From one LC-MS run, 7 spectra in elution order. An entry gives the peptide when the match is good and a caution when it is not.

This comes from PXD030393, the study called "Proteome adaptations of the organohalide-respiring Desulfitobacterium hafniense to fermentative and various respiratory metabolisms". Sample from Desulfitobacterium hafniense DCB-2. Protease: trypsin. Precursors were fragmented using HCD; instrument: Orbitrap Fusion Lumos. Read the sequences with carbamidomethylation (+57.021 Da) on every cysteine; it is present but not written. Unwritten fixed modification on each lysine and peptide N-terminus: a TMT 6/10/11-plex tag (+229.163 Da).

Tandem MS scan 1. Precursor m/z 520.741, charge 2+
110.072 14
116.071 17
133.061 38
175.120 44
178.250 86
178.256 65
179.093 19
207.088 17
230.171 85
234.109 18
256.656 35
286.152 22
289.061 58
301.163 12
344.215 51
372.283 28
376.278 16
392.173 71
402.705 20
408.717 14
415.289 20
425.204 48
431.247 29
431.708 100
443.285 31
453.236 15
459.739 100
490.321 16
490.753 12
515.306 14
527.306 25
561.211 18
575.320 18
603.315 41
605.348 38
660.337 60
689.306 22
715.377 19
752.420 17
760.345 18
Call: NVCGM(+15.99)TN
Reliability: confident
Molecular formula: C37[13C]4H70N11[15N]O15S2
Protein match: CTP synthase (pyrG, Q24MK9)
Observed mass: 1039.467 Da
Cleavage: one end was not made by the enzyme
Residues the ladder does not order: none
Fragment assignments: 133.061 (y1), 234.109 (y2), 344.215 (b1), 443.285 (b2), 603.315 (b3), 660.337 (b4), 415.289 (a2), 575.320 (a3), 230.171 (tag ion)

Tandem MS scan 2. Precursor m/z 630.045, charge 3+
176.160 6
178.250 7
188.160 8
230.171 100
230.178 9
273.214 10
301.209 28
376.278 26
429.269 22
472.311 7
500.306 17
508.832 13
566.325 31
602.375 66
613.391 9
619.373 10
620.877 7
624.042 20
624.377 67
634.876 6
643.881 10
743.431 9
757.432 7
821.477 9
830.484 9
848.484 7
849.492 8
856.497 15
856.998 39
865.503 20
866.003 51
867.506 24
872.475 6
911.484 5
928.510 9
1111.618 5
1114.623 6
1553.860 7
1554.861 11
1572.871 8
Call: unidentified
Observed mass: 1887.113 Da

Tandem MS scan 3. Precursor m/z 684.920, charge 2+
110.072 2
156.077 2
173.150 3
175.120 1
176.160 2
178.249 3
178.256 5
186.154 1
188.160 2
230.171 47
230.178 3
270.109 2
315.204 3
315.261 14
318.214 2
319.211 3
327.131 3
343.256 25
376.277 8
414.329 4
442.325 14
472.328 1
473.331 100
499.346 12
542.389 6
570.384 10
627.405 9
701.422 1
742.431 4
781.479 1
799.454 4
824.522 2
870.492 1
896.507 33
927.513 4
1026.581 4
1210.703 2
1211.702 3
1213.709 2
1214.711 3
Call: LVGAGPGDPK
Reliability: confident
Molecular formula: C56[13C]8H107N13[15N]2O17
Protein match: uroporphyrinogen-III C-methyltransferase (Dhaf_3353, B8G2M1)
Observed mass: 1367.825 Da
Cleavage: one end was not made by the enzyme
Residues the ladder does not order: P6-G7
Fragment assignments: 376.277 (y1), 473.331 (y2), 742.431 (y5), 799.454 (y6), 870.492 (y7), 927.513 (y8), 1026.581 (y9), 343.256 (b1), 442.325 (b2), 499.346 (b3), 570.384 (b4), 627.405 (b5), 781.479 (b7), 896.507 (b8), 315.261 (a1), 414.329 (a2), 542.389 (a4), 270.109 (internal-PGD), 327.131 (internal-GPGD), 230.171 (tag ion)

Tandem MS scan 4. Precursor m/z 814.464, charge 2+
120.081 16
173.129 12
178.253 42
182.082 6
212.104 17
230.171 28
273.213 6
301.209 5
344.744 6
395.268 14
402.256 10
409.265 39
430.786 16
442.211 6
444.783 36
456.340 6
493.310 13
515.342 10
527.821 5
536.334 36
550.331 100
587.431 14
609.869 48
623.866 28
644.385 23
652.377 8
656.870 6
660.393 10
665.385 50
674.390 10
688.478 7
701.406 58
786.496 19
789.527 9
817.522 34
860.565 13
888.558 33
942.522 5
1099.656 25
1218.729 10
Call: KTEAPNFTVY
Reliability: confident
Molecular formula: C70[13C]8H120N14[15N]2O21
Protein match: Alkyl hydroperoxide reductase/ Thiol specific antioxidant/ Mal allergen (Dhaf_2283, B8FSV3)
Observed mass: 1626.913 Da
Cleavage: one end was not made by the enzyme
Residues the ladder does not order: none
Fragment assignments: 182.082 (y1), 587.431 (b1), 688.478 (b2), 817.522 (b3), 888.558 (b4), 493.310 (b5^2+), 1099.656 (b6), 550.331 (b6^2+), 623.866 (b7^2+), 674.390 (b8^2+), 665.385 (b8-H2O^2+), 789.527 (a3), 860.565 (a4), 212.104 (internal-PN), 120.081 (imm. F), 230.171 (tag ion)

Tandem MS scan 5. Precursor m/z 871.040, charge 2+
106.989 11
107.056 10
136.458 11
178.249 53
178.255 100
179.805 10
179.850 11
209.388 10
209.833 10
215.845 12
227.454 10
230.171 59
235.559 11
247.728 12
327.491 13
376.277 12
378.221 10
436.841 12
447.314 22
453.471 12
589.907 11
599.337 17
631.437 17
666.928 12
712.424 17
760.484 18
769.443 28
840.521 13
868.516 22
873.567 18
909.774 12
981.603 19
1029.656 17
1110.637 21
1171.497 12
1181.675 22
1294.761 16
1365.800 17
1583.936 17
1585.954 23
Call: PQGSLGVLEALAK
Reliability: confident
Molecular formula: C73[13C]8H139N17[15N]2O22
Protein match: Nicotinate-nucleotide--dimethylbenzimidazole phosphoribosyltransferase (cobT, B8G2F3)
Observed mass: 1740.065 Da
Residues the ladder does not order: P1-S4
Fragment assignments: 376.277 (y1), 447.314 (y2), 631.437 (y4), 760.484 (y5), 873.567 (y6), 1029.656 (y8), 599.337 (b4), 712.424 (b5), 769.443 (b6), 868.516 (b7), 981.603 (b8), 1110.637 (b9), 1181.675 (b10), 1294.761 (b11), 1365.800 (b12), 840.521 (a7), 230.171 (tag ion)

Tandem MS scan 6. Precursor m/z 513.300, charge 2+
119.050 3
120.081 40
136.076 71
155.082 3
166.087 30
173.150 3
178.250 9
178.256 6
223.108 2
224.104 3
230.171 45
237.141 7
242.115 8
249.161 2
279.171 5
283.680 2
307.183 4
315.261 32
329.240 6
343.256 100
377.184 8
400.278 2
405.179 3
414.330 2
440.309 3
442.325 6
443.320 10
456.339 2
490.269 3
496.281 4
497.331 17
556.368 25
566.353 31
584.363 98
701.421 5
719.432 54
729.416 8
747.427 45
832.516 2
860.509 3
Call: LPGSYLF
Reliability: probable
Competing matches: LPGSYIF (unlikely)
Molecular formula: C48[13C]4H77N8[15N]O12
Observed mass: 1024.585 Da
Cleavage: one end was not made by the enzyme
Residues the ladder does not order: none
Fragment assignments (top candidate): 166.087 (y1), 279.171 (y2), 343.256 (b1), 440.309 (b2), 497.331 (b3), 584.363 (b4), 747.427 (b5), 860.509 (b6), 566.353 (b4-H2O), 729.416 (b5-H2O), 315.261 (a1), 556.368 (a4), 719.432 (a5), 832.516 (a6), 155.082 (internal-PG), 224.104 (internal-PGS-H2O), 242.115 (internal-PGS), 405.179 (internal-PGSY), 120.081 (imm. F), 136.076 (imm. Y), 230.171 (tag ion)

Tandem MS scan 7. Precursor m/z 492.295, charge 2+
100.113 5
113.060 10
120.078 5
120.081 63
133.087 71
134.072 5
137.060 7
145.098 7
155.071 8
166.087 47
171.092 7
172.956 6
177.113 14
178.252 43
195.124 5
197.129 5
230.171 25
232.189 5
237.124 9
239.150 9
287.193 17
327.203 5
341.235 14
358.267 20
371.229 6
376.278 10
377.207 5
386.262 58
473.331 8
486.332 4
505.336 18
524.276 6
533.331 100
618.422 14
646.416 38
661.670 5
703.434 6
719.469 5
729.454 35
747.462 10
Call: GVFLTAF
Reliability: confident
Molecular formula: C46[13C]4H75N8[15N]O11
Protein match: Radical SAM domain protein (Dhaf_4182, B8FTU8)
Observed mass: 982.575 Da
Cleavage: one end was not made by the enzyme
Residues the ladder does not order: none
Fragment assignments: 166.087 (y1), 237.124 (y2), 287.193 (b1), 386.262 (b2), 533.331 (b3), 646.416 (b4), 747.462 (b5), 729.454 (b5-H2O), 358.267 (a2), 505.336 (a3), 618.422 (a4), 719.469 (a5), 120.081 (imm. F), 230.171 (tag ion)